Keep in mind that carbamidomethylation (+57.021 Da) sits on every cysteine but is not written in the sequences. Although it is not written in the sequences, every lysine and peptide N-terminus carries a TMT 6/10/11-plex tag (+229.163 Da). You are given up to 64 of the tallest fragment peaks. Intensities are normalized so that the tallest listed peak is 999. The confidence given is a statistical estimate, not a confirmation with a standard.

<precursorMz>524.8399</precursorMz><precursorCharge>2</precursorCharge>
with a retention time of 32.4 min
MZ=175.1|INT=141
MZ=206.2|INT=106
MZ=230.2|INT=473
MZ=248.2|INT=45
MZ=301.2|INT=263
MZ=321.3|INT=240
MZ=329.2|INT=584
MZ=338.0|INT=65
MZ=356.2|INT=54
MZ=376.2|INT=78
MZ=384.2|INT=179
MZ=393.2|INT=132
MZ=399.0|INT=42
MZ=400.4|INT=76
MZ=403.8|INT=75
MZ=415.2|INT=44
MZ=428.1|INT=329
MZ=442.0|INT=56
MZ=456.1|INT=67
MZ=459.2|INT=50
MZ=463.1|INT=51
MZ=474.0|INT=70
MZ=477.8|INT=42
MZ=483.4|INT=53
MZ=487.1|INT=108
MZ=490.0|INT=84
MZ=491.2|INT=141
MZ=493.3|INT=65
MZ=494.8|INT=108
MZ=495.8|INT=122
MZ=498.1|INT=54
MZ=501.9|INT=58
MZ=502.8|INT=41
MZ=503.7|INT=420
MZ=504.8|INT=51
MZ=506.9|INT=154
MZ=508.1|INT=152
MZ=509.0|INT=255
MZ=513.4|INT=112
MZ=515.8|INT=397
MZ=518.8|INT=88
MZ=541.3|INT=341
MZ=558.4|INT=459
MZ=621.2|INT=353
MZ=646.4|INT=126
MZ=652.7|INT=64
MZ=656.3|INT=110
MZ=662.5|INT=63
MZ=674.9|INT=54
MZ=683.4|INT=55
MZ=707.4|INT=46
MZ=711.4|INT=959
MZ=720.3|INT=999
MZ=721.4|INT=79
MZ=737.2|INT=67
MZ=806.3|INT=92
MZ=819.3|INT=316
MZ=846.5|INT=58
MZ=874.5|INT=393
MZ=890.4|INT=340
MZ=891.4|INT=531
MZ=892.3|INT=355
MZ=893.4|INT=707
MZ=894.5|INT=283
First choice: VVILGYR, probability 90%
PTMs: only the fixed ones
Elemental formula: C47[13C]4H86N11[15N]O11
Share of listed intensity explained: 43%
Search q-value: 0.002
Peaks accounted for:
y1	175.1
a1	301.2
b1	329.2
y2	338.0
a2	400.4
b2	428.1
y4-17	491.2
a3	513.4
p-18(2+)	515.8
b3	541.3
y5	621.2
a5	683.4
b5	711.4
y6	720.3
y6 M+1	721.4
a6	846.5
b6	874.5

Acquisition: Taxon: Homo sapiens. Sample details: material: cells; health: high grade serous ovarian cancer; extract: acetyl-lysine peptide enrichment (acetylome); multiplexed conditions: cell line pairs (platinum-sensitive and resistant), carboplatin 8 h, 24 h or vehicle, plus bridge channel. Proteins were subjected to digestion with trypsin. Acquisition: CID on Orbitrap Fusion. The fragment scans are low resolution (about ±0.5 m/z).